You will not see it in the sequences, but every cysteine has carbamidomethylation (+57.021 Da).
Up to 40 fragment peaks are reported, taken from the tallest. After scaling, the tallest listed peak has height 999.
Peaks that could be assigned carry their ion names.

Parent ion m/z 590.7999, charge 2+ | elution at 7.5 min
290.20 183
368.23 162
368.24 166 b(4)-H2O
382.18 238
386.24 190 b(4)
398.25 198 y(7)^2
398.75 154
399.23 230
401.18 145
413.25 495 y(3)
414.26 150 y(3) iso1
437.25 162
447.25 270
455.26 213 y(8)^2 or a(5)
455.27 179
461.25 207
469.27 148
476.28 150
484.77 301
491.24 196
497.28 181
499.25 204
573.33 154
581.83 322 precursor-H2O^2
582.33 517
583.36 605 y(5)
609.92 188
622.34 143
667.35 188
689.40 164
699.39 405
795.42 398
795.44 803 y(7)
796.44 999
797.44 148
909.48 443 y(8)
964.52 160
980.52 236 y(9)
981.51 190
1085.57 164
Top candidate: VTANPDGLHEK
Estimated confidence: 99%
Chemical formula: C50H81N15O18 | Monoisotopic mass: 1179.5884 Da | Precursor mass error: -2.7 ppm | Matched intensity: 36% | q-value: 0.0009 | From protein: Iron transport multicopper oxidase FET5 (FET5, P43561) | Residues: 30-40 | Organism: Saccharomyces cerevisiae | Measured neutral mass: 1179.585 Da | Stretches of unproven order: V1-T2, P5-D6, G7-L8, H9-K11

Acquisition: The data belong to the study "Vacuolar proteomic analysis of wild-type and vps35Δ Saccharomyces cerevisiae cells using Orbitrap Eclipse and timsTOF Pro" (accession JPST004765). Species of origin: Saccharomyces cerevisiae. The proteins were cleaved with trypsin. Fragment masses are of low resolution, good to about 0.5 m/z.